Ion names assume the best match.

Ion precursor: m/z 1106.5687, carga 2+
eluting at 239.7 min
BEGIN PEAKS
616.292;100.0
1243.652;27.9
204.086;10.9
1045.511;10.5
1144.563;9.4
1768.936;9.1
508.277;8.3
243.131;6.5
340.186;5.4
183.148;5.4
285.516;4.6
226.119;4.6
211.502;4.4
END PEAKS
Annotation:
  226.119 internal-PQ
  243.131 b2
  340.186 internal-PIE
  616.292 y5
  1045.511 y9
  1144.563 y10
  1243.652 y11
  1768.936 y16
Leading candidate: LENSPIESVVVTNTIPQEDK, 90%
Modified residues: none | Calculated mass: 2211.1271 Da | Precursor mass error: -1.9 ppm | Explained intensity: 84% | From protein: Ribose-phosphate pyrophosphokinase 2 (TRIADDRAFT_25357, B3RXQ0) | Protein positions: 263-282 | Neutral mass: 2211.123 Da

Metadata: The origin of the sample is Trichoplax sp. H2. Proteins were proteolysed with trypsin. Fragmentation: HCD; instrument: Q Exactive.